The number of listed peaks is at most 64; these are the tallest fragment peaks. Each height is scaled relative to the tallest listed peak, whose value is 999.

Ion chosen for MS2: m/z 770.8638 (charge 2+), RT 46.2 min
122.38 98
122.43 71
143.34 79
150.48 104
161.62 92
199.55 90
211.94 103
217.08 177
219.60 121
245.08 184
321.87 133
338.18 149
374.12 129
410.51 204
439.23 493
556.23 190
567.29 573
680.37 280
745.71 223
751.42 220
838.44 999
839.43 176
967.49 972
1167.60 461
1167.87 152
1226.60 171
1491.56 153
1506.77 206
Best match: DEESLESALQTYR
Probability correct: 0.99
Monoisotopic mass: 1539.7053 Da | Precursor error: +5.0 ppm | Backbone bonds with an ion: 9 of 12 | Precursor neutral mass: 1539.713 Da | Stretches of unproven order: D1-E2, S4-L5, Y12-R13
Peak annotations:
838.44 → y7
967.49 → y8
567.29 → y4
439.23 → y3
1167.60 → y10
680.37 → y5
751.42 → y6
556.23 → b5-H2O
245.08 → b2
217.08 → a2
338.18 → y2
374.12 → b3

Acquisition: Taxon: Homo sapiens. The protein sample was treated with trypsin for digestion. Fragmentation mode: HCD.